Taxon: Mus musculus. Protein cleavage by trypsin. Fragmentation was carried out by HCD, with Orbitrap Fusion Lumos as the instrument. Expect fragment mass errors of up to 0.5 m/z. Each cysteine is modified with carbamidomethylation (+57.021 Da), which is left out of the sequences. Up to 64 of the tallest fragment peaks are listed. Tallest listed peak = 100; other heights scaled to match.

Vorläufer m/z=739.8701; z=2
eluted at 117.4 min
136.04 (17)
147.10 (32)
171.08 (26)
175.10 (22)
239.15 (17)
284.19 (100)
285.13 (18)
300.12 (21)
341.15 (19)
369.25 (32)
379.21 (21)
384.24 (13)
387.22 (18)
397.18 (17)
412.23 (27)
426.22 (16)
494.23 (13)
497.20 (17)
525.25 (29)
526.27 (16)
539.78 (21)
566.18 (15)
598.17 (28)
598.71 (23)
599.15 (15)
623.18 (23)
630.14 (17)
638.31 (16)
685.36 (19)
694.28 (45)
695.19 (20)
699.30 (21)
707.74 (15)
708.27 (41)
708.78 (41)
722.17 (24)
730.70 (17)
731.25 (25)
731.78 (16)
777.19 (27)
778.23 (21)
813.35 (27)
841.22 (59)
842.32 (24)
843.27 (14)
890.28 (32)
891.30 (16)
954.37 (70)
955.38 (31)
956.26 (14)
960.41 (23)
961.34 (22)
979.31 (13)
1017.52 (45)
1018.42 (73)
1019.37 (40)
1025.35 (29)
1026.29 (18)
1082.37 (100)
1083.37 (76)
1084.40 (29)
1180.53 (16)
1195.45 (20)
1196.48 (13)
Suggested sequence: LGLLGALM(+15.99)AEDGM(+15.99)R, 99%
Modifications: oxidation on M8 and oxidation on M13; Elemental formula: C61H107N17O21S2; Error: -0.8 ppm; Explained intensity: 49%; From protein: Sentrin-specific protease 3 (Senp3, Q9EP97); Taxon: Mus musculus; Residues the ladder does not order: L1-G2, D11-M13
Fragment assignments:
136.04 (17) [?]
147.10 (32) [?]
171.08 (26) [b2]
175.10 (22) [y1]
239.15 (17) [?]
284.19 (100) [b3]
285.13 (18) [?]
300.12 (21) [?]
341.15 (19) [?]
369.25 (32) [a4]
379.21 (21) [b4-18 or y3]
384.24 (13) [?]
387.22 (18) [?]
397.18 (17) [b4]
412.23 (27) [?]
426.22 (16) [a5]
494.23 (13) [y4]
497.20 (17) [a6]
525.25 (29) [b6]
526.27 (16) [?]
539.78 (21) [?]
566.18 (15) [?]
598.17 (28) [y11^2]
598.71 (23) [?]
599.15 (15) [?]
623.18 (23) [y5]
630.14 (17) [?]
638.31 (16) [b7]
685.36 (19) [?]
694.28 (45) [y6]
695.19 (20) [y6 iso1]
699.30 (21) [?]
707.74 (15) [?]
708.27 (41) [?]
708.78 (41) [?]
722.17 (24) [?]
730.70 (17) [precursor-18^2]
731.25 (25) [?]
731.78 (16) [?]
777.19 (27) [?]
778.23 (21) [?]
813.35 (27) [?]
841.22 (59) [y7]
842.32 (24) [y7 iso1]
843.27 (14) [?]
890.28 (32) [?]
891.30 (16) [?]
954.37 (70) [y8]
955.38 (31) [y8 iso1]
956.26 (14) [?]
960.41 (23) [?]
961.34 (22) [?]
979.31 (13) [?]
1017.52 (45) [?]
1018.42 (73) [?]
1019.37 (40) [?]
1025.35 (29) [y9]
1026.29 (18) [y9 iso1]
1082.37 (100) [y10]
1083.37 (76) [y10 iso1]
1084.40 (29) [?]
1180.53 (16) [?]
1195.45 (20) [y11]
1196.48 (13) [y11 iso1]